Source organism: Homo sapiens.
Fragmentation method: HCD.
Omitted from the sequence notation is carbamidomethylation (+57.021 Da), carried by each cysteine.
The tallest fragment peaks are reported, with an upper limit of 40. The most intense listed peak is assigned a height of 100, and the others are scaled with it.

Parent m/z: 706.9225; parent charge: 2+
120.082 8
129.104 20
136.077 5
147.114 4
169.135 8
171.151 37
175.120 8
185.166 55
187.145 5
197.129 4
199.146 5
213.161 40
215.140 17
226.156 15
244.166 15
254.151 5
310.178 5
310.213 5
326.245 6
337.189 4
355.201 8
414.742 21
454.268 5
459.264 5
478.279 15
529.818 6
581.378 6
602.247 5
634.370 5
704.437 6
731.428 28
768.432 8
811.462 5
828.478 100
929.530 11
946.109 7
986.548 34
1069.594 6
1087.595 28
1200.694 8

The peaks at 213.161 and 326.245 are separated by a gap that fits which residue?
A gap of 113.084 fits leucine or isoleucine (L/I), residue mass 113.084.

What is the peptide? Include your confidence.
VILTGTPPGVGVFR
Assignment confidence: very high

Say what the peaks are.
175.120 → y1
478.279 → y4
634.370 → y6
731.428 → y7
828.478 → y8
414.742 → y8++
929.530 → y9
986.548 → y10
1087.595 → y11
213.161 → b2
326.245 → b3
1069.594 → y11-H2O
185.166 → a2
187.145 → internal-LT-CO
197.129 → internal-LT-H2O
215.140 → internal-LT
254.151 → internal-PGV
120.082 → imm F

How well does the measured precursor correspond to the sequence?
Using the theoretical m/z of 706.9166, one obtains an error of +8.3 ppm.